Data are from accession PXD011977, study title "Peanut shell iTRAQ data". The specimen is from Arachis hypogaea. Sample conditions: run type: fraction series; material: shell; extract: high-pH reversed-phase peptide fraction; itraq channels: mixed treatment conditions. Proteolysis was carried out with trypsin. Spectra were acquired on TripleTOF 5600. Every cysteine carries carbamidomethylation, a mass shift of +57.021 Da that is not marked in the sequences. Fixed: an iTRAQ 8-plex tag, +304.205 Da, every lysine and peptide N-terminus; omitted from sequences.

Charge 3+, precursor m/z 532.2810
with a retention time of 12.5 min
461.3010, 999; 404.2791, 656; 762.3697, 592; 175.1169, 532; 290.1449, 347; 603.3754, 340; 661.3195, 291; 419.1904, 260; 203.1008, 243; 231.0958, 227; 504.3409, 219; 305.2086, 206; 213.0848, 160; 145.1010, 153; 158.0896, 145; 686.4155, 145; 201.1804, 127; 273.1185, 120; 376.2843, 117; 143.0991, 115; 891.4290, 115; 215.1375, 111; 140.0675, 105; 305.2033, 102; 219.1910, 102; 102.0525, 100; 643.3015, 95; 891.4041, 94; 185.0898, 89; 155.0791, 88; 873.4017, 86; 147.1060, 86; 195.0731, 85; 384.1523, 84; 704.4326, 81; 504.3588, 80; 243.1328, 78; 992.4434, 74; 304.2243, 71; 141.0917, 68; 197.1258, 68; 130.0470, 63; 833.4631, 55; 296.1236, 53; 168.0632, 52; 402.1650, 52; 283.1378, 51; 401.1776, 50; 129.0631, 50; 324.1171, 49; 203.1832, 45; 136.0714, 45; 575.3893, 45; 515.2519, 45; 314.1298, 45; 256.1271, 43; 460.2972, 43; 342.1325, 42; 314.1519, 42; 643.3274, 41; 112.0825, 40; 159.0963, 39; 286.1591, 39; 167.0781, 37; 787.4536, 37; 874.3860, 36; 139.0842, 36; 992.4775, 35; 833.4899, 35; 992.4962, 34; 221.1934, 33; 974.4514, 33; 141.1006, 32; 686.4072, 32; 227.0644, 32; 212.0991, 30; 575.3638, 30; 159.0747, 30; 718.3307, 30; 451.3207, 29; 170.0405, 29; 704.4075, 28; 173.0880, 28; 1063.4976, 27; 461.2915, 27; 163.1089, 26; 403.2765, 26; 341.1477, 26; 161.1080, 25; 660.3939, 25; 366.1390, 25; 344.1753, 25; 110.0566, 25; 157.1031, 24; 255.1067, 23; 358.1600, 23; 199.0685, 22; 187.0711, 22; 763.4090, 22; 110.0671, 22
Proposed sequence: VGAATETELEDR
Estimated probability: 99%
Mods: only the fixed ones | Calculated mass: 1593.8153 Da | Mass error: +3.7 ppm | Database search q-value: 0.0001 | Measured neutral mass: 1593.821 Da | Order not fixed by the main ion series: E8-L9
Interpreted peaks: {"y1-NH3": 158.0896, "y1": 175.1169, "internal TE-CO": 203.1008, "internal TE-H2O": 213.0848, "internal EL-CO": 215.1375, "internal TE": 231.0958, "internal EL": 243.1328, "y2-NH3": 273.1185, "y2": 290.1449, "internal LED": 358.1600, "a1": 376.2843, "y3-H2O": 401.1776, "y3-NH3": 402.1650, "b1": 404.2791, "y3": 419.1904, "b2": 461.3010, "a3": 504.3409, "y4-NH3": 515.2519, "b4": 603.3754, "y5-H2O": 643.3015, "y5": 661.3195, "b5-H2O": 686.4155, "b5": 704.4326, "y6": 762.3697, "b6": 833.4631, "y7-H2O": 873.4017, "y7-NH3": 874.3860, "y7": 891.4041, "y8-H2O": 974.4514, "y8": 992.4434, "y9": 1063.4976}